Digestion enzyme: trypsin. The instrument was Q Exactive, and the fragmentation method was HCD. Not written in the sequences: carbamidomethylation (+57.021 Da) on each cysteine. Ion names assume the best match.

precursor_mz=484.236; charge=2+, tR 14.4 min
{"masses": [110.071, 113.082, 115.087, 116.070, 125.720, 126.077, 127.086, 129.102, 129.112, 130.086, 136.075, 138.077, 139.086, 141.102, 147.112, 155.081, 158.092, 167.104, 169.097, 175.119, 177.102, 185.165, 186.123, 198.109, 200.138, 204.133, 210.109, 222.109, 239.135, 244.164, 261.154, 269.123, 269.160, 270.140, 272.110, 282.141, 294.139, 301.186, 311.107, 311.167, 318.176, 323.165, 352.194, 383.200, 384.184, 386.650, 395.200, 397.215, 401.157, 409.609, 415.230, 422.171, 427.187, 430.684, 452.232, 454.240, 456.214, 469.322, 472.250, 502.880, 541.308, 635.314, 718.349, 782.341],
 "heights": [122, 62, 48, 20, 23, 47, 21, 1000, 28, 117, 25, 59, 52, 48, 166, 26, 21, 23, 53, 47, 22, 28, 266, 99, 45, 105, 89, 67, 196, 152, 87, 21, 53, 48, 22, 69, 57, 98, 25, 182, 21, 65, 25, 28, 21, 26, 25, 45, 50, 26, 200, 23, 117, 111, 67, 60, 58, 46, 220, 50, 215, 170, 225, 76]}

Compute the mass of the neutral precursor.
966.457 Da [(m/z − 1.00728) × 2].

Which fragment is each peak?
129.102 is y1-H2O; 186.123 is b2; 718.349 is y8-CH4SO; 472.250 is y6; 415.230 is y5; 635.314 is y7; 147.112 is y1; 130.086 is y1-NH3; 204.133 is y2; 261.154 is y3; 782.341 is y8; 169.097 is b2-NH3; 269.160 is b3-CH4SO; 136.075 is immonium Y; 318.176 is y4; 269.123 is int(GPGG)

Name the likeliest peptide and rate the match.
GKM[Oxidation]YGPGGGK [0.99]

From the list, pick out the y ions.
y1, y2, y3, y4, y5, y6, y7 and y8.

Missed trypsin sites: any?
After K2; 1 in total.